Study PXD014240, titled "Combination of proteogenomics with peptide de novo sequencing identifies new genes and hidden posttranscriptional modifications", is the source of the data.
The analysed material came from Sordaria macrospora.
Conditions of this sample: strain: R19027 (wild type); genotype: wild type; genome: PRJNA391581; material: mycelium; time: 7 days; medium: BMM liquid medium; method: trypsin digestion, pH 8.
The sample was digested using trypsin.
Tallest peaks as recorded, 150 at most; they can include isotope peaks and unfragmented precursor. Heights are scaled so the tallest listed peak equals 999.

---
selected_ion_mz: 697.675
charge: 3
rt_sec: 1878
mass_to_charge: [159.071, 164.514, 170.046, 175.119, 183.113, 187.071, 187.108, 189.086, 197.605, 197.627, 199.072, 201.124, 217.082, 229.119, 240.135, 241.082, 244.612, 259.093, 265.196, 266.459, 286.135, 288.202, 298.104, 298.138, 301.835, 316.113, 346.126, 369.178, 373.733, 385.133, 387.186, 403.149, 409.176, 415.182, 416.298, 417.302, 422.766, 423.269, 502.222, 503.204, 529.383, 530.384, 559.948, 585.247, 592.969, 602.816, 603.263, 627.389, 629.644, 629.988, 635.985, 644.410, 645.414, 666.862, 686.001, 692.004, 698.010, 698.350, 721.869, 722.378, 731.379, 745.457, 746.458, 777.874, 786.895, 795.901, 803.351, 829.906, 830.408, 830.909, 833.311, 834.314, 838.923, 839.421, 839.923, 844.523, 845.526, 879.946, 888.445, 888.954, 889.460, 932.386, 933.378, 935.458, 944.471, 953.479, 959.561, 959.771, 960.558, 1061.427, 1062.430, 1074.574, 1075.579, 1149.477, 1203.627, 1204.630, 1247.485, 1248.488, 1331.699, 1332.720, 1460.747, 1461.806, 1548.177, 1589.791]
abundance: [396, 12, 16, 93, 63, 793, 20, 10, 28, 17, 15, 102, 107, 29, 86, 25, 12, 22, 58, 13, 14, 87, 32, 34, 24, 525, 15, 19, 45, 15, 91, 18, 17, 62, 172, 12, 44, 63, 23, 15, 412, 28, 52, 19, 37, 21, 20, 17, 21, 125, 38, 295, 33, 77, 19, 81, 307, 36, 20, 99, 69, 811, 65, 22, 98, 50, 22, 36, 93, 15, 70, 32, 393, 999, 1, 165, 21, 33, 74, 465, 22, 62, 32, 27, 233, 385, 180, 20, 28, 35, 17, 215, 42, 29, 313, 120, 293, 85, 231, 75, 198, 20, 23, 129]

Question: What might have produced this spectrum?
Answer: GEEVSEEKEDDVTDLKLR (99%)

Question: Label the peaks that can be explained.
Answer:
175.119,y1
183.113,int VT-H2O
187.071,b2
187.108,int VS
189.086,int SE-CO
199.072,int SE-H2O
201.124,int VT
217.082,int SE
229.119,int EV
241.082,int EE-H2O
259.093,int EE
265.196,y4 2+
288.202,y2
298.104,b3-H2O
316.113,b3
346.126,int SEE
387.186,a4
415.182,b4
416.298,y3
417.302,y3 13C
422.766,y7 2+
502.222,b5
529.383,y4
530.384,y4 13C
627.389,y5-NH3
644.410,y5
645.414,y5 13C
692.004,parent-NH3 3+
721.869,y12-H2O 2+
722.378,y12-NH3 2+
745.457,y6
746.458,y6 13C
786.895,y13-NH3 2+
829.906,y14-H2O 2+
830.408,y14-NH3 2+
830.909,y14-NH3 2+ 13C
838.923,y14 2+
844.523,y7
845.526,y7 13C
879.946,y15-NH3 2+
888.445,y15 2+
944.471,y16-NH3 2+
959.561,y8
960.558,y8 13C
1074.574,y9
1075.579,y9 13C
1203.627,y10
1204.630,y10 13C
1247.485,b11
1248.488,b11 13C
1331.699,y11
1460.747,y12
1589.791,y13

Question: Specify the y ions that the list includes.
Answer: y1, y2, y3, y4, y5, y6, y7, y8, y9, y10, y11, y12, y13, y14 and y15.

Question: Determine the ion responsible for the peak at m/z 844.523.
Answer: The ion y7 gives the peak at m/z 844.523; it corresponds to the last 7 residues (VTDLKLR), charge 1+.

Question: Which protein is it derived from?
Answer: PCI domain-containing protein (SMACR_04308, A0A8S9A2G9), residues 230 to 247.

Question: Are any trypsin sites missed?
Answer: 2, on the C-terminal side of K8 and K16.